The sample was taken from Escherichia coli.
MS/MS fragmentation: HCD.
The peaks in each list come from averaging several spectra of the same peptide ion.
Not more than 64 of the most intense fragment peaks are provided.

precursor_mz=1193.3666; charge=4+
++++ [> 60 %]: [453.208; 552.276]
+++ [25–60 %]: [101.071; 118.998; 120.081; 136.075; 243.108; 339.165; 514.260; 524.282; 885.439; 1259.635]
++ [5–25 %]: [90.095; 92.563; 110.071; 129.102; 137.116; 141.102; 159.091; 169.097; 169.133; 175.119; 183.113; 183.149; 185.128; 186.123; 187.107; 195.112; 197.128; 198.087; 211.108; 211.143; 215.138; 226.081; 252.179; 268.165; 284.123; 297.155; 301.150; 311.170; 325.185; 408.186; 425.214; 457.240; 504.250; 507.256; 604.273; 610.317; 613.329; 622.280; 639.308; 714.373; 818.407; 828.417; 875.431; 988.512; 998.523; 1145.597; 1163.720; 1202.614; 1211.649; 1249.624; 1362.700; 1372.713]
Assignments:
mz,ion
175.12,y1+ +R
504.25,y6+
818.41,y9+ +NTV
875.43,y10+ +G
988.51,y11+ +L
1249.62,y14+ +GGF
1362.70,y15+ +L
211.11,b2-NH3+
339.17,b3-NH3+
453.21,b4-NH3+
552.28,b5-NH3+
639.31,b6-NH3+
101.07,a1+
243.11,QGG internal
301.15,NVS internal
325.19,PVQ internal
120.08,immonium F
136.08,immonium Y
Proposed peptides:
- QVQNVSYGTIVN[+0.9840]VRPVQIQGGDDSN[+0.9840]VIGAIGGAVLGGFLGNTVGGGTGR, possible, 45%
- QVQN[+0.9840]VSYGTIVNVRPVQIQGGDDSN[+0.9840]VIGAIGGAVLGGFLGNTVGGGTGR, unlikely, 5%
- QVQN[+0.9840]VSYGTIVN[+0.9840]VRPVQIQGGDDSNVIGAIGGAVLGGFLGNTVGGGTGR, unlikely, 5%